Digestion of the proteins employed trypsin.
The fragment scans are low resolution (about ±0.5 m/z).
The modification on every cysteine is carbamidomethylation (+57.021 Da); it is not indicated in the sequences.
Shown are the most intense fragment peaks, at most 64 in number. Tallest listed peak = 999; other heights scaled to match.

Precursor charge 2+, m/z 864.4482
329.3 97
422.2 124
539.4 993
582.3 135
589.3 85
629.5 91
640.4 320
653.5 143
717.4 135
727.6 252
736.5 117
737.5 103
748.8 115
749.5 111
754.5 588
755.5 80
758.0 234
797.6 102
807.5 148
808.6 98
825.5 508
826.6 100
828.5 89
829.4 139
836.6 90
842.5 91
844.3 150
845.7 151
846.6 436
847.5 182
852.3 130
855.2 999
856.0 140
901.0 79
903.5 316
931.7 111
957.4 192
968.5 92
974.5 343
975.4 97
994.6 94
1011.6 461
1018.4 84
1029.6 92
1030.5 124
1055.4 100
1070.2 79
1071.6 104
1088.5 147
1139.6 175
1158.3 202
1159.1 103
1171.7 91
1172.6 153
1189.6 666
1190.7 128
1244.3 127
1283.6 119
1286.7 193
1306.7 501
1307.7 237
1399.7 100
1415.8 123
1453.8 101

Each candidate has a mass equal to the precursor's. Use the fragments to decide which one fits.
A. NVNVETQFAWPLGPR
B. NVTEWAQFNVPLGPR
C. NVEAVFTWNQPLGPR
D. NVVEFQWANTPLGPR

NVVEFQWANTPLGPR, option D.

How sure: high, 99%
Peaks accounted for: {"329.3": "y3", "539.4": "y5", "589.3": "b5", "640.4": "y6", "717.4": "b6", "736.5": "y7-H2O", "754.5": "y7", "755.5": "y7 isotope", "758.0": "y13++", "807.5": "y8-H2O or y14++", "825.5": "y8", "826.6": "y8 isotope", "855.2": "precursor-H2O++", "903.5": "b7", "957.4": "b8-NH3", "974.5": "b8", "975.4": "b8 isotope", "1011.6": "y9", "1071.6": "b9-NH3", "1088.5": "b9", "1139.6": "y10", "1172.6": "b10-NH3", "1189.6": "b10", "1190.7": "b10 isotope", "1286.7": "y11 or b11", "1399.7": "b12", "1415.8": "y12"}